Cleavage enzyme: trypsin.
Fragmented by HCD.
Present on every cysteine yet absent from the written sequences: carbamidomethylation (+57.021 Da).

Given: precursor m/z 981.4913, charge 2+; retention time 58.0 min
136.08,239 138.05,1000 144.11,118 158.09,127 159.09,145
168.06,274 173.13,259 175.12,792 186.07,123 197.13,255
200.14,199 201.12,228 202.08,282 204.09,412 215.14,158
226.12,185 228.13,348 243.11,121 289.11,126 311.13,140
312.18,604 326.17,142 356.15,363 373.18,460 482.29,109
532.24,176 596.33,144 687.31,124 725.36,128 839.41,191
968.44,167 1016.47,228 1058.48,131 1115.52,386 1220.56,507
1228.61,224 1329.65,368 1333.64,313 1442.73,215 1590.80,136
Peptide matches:
1) SSNLNLLGFGINAENNER (80%)
Observed mass: 1960.968 Da
Annotated peaks:
ion	m/z
y1-NH3+	158.09
y1+	175.12
b3+	289.11
y4+	532.24
y9+	1016.47
y11+	1220.56
y12+	1333.64